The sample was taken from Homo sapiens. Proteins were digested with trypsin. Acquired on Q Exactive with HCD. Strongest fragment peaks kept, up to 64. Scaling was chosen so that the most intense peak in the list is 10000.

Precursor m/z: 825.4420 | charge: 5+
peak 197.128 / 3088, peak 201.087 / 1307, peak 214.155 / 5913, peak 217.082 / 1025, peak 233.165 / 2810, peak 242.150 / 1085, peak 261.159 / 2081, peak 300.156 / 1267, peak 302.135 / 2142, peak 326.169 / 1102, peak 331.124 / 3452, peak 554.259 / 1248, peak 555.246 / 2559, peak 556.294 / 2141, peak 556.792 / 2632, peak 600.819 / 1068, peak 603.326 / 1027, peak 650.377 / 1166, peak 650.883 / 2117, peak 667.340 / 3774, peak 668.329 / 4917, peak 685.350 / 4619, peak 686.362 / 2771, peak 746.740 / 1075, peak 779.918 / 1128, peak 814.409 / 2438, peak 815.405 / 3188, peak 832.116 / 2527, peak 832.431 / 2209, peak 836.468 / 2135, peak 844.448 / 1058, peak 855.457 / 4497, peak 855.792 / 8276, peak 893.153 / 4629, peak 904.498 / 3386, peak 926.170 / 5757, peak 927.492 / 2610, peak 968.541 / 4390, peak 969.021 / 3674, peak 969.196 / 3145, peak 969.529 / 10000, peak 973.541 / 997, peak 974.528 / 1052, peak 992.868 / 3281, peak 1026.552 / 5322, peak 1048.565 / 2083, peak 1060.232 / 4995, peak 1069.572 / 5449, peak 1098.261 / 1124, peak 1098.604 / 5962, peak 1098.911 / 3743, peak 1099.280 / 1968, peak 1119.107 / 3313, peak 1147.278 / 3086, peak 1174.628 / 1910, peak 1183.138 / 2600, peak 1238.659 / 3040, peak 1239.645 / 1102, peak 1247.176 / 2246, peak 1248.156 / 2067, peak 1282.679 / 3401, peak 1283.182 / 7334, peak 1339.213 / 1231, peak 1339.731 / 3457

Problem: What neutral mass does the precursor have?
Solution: 4122.174 Da, from (m/z − 1.00728) × 5.

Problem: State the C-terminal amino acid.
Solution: Residue: arginine (R).

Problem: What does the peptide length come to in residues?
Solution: A total of 36 residues.

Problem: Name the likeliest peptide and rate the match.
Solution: QITDNIFLTTAEVIAQQVSDKHLEEGRLYPPLNTIR, very high, 99%

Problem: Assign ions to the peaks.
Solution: AE internal (201.087) | a(2) (214.155) | TD internal (217.082) | IF-28 internal (233.165) | b(2) (242.150) | IF internal (261.159) | AEV internal (300.156) | TAE internal (302.135) | b(3)-17 (326.169) | TDN internal (331.124) | b(5)-18 (554.259) | b(5)-17 (555.246) | y(15)^3 (603.326) | y(11)^2 (650.377) | b(6)-18 (667.340) | b(6)-17 (668.329) | b(6) (685.350) | b(7)-18 (814.409) | b(7)-17 (815.405) | b(7) (832.431) | y(22)^3 (855.457) | y(22)^3 isotope (855.792) | y(23)^3 (893.153) | y(15)^2 (904.498) | y(24)^3 (926.170) | b(8)-18 (927.492) | y(16)^2 (968.541) | y(25)^3 (969.196) | y(25)^3 isotope (969.529) | y(8) (973.541) | y(26)^3 (992.868) | y(27)^3 (1026.552) | y(28)^3 (1060.232) | y(18)^2 (1069.572) | y(19)^2 (1119.107) | y(20)-17^2 (1174.628) | y(20)^2 (1183.138) | y(21)-17^2 (1238.659) | y(21)^2 (1247.176) | y(22)^2 (1282.679) | y(22)^2 isotope (1283.182) | y(23)^2 (1339.213)

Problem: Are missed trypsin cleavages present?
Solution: Missed after K21 and R27; count 2.

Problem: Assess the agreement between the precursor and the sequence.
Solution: Since the calculated m/z is 825.4423, the error works out to -0.3 ppm.

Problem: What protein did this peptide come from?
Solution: NADP-dependent malic enzyme (ME1, P48163), residues 472 to 507.